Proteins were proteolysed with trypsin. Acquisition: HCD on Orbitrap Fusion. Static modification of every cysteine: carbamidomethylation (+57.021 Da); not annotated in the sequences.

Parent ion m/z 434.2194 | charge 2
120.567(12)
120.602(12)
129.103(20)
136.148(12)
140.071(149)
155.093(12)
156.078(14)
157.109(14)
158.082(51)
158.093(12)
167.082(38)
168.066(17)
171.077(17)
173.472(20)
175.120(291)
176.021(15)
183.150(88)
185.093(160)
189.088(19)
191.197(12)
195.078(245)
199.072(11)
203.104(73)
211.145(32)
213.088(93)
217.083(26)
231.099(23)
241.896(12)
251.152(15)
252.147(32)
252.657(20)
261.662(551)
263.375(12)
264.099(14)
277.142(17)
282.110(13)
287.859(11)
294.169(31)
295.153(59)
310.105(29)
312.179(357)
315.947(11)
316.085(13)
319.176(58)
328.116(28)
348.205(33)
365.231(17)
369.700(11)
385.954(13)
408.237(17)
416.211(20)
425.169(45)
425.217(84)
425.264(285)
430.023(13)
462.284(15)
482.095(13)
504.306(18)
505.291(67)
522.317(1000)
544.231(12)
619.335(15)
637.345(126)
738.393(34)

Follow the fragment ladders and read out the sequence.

For precursor m/z 434.2194 and charge 2+: neutral mass 866.424 Da.

y fragments, read from the C-terminus, starting with one water and one proton (19.018):
y1 175.120: +156.102 = R
y2 312.179: +137.059 = H
y3 425.264: +113.085 = L/I
y4 522.317: +97.053 = P
y5 637.345: +115.028 = D
y6 738.393: +101.048 = T
Spacing between the final y ion and MH+: 129.04 = E

Peptide matched to the spectrum: ETDPLHR, computed mass 866.425 Da. Caveat: nothing in these steps tells L from I.

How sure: very strong, 99%
Fragment assignments:
157.11  y1-H2O
158.09  y1-NH3
175.12  y1
183.15  int. PL-CO
189.09  int. TD-CO
199.07  int. TD-H2O
203.10  a2
211.15  int. PL
213.09  b2-H2O
217.08  int. TD
231.10  b2
251.15  int. LH
261.66  y4++
294.17  y2-H2O
295.15  y2-NH3
312.18  y2
319.18  y5++
328.12  b3-H2O
348.21  int. PLH
369.70  y6++
408.24  y3-NH3
425.17  b4-H2O
425.22  precursor-H2O++
425.26  y3
504.31  y4-H2O
505.29  y4-NH3
522.32  y4
619.34  y5-H2O
637.35  y5
738.39  y6